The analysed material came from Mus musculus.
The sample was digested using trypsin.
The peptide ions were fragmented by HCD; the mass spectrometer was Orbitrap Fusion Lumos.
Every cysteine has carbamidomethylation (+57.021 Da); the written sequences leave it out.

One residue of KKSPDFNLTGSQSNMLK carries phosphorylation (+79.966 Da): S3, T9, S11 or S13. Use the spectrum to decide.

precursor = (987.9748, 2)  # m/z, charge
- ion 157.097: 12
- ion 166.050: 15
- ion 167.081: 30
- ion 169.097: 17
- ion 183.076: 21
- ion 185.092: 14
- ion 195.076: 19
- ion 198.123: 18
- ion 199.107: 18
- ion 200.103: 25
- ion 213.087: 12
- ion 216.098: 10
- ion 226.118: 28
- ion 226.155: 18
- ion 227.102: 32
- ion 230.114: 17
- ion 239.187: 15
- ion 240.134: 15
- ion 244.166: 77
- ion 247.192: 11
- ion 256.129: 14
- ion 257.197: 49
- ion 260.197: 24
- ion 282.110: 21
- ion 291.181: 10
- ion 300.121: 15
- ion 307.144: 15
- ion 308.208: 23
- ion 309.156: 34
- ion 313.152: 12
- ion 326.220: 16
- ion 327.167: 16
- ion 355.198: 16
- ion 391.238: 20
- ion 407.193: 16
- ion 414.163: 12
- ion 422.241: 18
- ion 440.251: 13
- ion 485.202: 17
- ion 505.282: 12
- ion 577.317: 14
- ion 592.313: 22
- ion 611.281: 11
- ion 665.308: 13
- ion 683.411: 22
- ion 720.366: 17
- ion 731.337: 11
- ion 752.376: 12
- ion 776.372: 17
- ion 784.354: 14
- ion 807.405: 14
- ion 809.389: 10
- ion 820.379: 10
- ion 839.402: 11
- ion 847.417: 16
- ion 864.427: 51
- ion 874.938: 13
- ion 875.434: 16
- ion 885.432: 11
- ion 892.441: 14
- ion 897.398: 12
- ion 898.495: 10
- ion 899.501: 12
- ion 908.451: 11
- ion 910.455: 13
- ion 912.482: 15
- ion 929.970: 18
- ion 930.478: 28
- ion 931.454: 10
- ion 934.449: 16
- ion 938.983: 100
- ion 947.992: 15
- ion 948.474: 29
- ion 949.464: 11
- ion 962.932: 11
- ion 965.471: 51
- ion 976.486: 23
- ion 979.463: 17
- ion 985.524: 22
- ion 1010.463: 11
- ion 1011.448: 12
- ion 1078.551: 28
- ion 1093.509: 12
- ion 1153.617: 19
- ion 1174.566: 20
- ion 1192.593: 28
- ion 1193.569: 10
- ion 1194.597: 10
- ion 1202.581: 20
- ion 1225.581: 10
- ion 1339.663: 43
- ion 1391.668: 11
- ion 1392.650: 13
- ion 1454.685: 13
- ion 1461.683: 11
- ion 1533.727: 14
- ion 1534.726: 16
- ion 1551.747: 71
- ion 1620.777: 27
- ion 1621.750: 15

S3 fits y9 at 965.471, y12 at 1339.663 and y14 at 1551.747; the alternative, T9, fails to. A modification at S3 accounts for y8 at 864.427, y9 at 965.471 and y14 at 1551.747, whereas one at S11 does not. y8 at 864.427, y9 at 965.471 and y14 at 1551.747: consistent with S3, not with S13. Site assignment: S3 (KKS[+79.9663]PDFNLTGSQSNMLK).

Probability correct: 99%
Assignments:
239.187 → b2-H2O
257.197 → b2
260.197 → y2
326.220 → b3-H3PO4
391.238 → y3
505.282 → y4
592.313 → y5
720.366 → y6
776.372 → y14²⁺
784.354 → b14-NH3²⁺
807.405 → y7
809.389 → b15-H3PO4²⁺
864.427 → y8
874.938 → y16-H3PO4²⁺
875.434 → y16-H3PO4²⁺ iso1
897.398 → b7
912.482 → b8-H3PO4
938.983 → precursor-H3PO4²⁺
965.471 → y9
979.463 → precursor-NH3²⁺
1010.463 → b8
1078.551 → y10
1093.509 → b9-H2O
1174.566 → y11-H2O
1192.593 → y11
1339.663 → y12
1454.685 → y13
1533.727 → y14-H2O
1534.726 → y14-NH3
1551.747 → y14
1620.777 → y15-H3PO4